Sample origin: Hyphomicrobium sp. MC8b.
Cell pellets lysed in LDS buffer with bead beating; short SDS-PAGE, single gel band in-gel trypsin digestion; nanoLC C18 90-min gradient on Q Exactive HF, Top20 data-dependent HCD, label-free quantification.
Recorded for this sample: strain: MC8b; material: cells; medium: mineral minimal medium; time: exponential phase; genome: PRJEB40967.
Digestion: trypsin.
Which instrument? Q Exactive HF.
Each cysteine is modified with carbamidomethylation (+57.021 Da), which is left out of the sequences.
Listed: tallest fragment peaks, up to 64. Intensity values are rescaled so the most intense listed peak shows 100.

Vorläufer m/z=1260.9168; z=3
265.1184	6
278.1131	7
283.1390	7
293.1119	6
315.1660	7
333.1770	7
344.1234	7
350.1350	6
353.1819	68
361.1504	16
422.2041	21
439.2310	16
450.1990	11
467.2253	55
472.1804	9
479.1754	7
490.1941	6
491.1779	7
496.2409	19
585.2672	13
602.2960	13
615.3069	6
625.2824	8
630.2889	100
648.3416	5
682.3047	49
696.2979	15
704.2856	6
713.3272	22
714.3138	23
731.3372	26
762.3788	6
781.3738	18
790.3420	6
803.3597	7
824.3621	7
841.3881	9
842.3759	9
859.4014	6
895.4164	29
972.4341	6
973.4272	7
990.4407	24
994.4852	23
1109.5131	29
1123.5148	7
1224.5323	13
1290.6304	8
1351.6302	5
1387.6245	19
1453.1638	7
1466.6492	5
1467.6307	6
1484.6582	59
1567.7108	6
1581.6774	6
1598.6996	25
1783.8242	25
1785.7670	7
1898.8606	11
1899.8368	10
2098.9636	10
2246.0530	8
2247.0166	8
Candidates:
* NLQNYTQMGGSLEVFSLDGKNPYDDVNVGEYEKG (high, 90%)
Calculated monoisotopic mass: 3779.7261 Da
Error: +0.7 ppm
Neutral mass: 3779.729 Da
Order taken from the database: N1-V14, S16-D18, G19-K20, P22-Y23, E32-G34
Peak annotations:
y13: 1484.66
y6: 682.30
y10: 1109.51
y8: 895.42
y16: 1783.82
y14: 1598.70
y9: 994.49
y4: 496.24
y7: 781.37
y11: 1224.53
y19: 2098.96
y5: 625.28
internal GEYE: 479.18
y3: 333.18
y20(2+): 1123.51
internal PYDD: 491.18
y3-H2O: 315.17
internal GEY: 350.14
y13-NH3: 1467.63
y14-NH3: 1581.68
internal PYDDVN: 704.29
internal NPYD: 490.19
y13-H2O: 1466.65